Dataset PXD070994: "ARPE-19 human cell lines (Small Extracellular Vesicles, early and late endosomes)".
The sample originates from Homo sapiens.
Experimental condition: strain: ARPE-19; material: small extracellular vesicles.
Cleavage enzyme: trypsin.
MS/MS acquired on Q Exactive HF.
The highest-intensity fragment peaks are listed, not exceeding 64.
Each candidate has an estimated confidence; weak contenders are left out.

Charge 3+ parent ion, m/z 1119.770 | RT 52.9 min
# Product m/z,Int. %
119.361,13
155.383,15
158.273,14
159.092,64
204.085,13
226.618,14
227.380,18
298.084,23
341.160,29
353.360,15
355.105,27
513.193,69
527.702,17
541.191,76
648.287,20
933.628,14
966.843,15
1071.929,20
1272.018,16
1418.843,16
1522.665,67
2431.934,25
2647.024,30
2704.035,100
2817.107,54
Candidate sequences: {"C(pyrocam)GPGWLGSQC(cam)EC(cam)SEEDYRPSQQDEC(cam)SPR": "doubtful, 35%"}
Observed mass: 3356.288 Da
Peak labels: 159.092 is W immonium; 298.084 is b(3); 341.160 is int PGW; 355.105 is b(4); 513.193 is a(5); 541.191 is b(5); 648.287 is y(5); 1071.929 is y(17)^2; 1522.665 is y(12); 2431.934 is y(19); 2647.024 is y(21); 2704.035 is y(22); 2817.107 is y(23)